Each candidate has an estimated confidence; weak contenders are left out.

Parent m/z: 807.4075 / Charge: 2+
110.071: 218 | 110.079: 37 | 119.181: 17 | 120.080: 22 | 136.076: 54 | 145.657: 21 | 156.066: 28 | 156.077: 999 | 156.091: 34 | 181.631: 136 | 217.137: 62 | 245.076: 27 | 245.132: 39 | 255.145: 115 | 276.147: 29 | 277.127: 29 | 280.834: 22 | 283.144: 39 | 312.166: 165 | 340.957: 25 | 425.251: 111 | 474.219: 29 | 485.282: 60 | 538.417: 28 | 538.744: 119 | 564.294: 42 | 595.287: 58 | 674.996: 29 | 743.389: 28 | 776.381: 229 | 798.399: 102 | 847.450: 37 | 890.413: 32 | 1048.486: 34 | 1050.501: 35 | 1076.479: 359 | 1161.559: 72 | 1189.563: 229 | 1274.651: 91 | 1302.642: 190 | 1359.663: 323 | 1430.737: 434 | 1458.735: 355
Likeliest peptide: MIYRPDNGEILGVH [confident, 99%]
PTMs: none | Molecular formula: C71H112N20O21S | Calculated monoisotopic mass: 1612.8032 Da | Intensity explained: 86% | Backbone bonds with an ion: 10 of 13 | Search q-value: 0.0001 | Peptide ends: one end was not made by the enzyme
Assigned peaks: {"Imm-H": 110.071, "Imm-Y": 136.076, "y1": 156.077, "a2": 217.137, "b2": 245.132, "y2": 255.145, "y3": 312.166, "y4": 425.251, "b8²⁺": 474.219, "b9²⁺": 538.744, "b4": 564.294, "b10²⁺": 595.287, "b6": 776.381, "precursor-H2O²⁺": 798.399, "b7": 890.413, "a9": 1048.486, "y10": 1050.501, "b9": 1076.479, "b10": 1189.563, "a11": 1274.651, "b11": 1302.642, "b12": 1359.663, "a13": 1430.737, "b13": 1458.735}

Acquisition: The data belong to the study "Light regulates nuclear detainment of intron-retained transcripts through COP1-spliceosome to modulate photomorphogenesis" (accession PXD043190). The sample was obtained from Arabidopsis thaliana. Conditions of this sample: genotype: DCS1 overexpression (YFP tag); treatment: immunoprecipitation bait DCS1 (YFP tag). Digested with trypsin. Acquisition details: instrument Orbitrap Fusion, fragmentation HCD.